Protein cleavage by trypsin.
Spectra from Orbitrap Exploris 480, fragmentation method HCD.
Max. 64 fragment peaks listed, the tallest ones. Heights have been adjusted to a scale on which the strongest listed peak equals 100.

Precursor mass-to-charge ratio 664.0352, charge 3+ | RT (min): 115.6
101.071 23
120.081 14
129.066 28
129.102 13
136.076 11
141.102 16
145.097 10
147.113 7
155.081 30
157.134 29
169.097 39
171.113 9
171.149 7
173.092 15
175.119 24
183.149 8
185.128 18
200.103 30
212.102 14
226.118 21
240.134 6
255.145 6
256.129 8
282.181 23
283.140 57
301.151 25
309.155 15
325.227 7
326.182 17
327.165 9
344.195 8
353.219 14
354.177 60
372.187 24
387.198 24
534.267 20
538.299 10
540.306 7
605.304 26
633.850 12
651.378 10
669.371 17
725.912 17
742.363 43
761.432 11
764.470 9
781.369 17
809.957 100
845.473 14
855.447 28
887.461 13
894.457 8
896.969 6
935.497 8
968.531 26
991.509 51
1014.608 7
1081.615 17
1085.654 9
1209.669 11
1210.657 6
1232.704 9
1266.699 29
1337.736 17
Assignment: GAATAPALAGQLLLHAFPDR
Match probability: 99%
Error: +2.1 ppm; Intensity explained: 75%; Backbone bonds with an ion: 17 of 19; Order not fixed by the main ion series: G1-A2, P18-D19
Fragment matches:
- 101.07: a2
- 120.08: imm(F)
- 129.07: b2
- 141.10: internal AP-CO
- 145.10: internal AT-CO
- 155.08: internal AT-H2O
- 157.13: internal AL-CO
- 169.10: internal AP
- 173.09: internal AT
- 175.12: y1
- 185.13: internal AL
- 200.10: b3
- 240.13: internal APA
- 282.18: internal PAL
- 283.14: b4-H2O
- 301.15: b4
- 344.20: a5
- 353.22: internal APAL
- 354.18: b5-H2O
- 372.19: b5
- 387.20: y3
- 534.27: y4
- 538.30: internal PALAGQ
- 605.30: y5
- 633.85: y11++
- 669.37: y12++
- 725.91: y13++
- 742.36: y6
- 761.43: y14++
- 809.96: y15++
- 845.47: y16++
- 855.45: y7
- 968.53: y8
- 1081.62: y9
- 1209.67: y10
- 1266.70: y11
- 1337.74: y12
Probably mixed in: LGATAVVM[+15.9949]QLPIGAETEFK (3+, m/z 664.35): y1 147.11, b2 171.11, y7 781.37, b9 887.46, y8 894.46, y9 991.51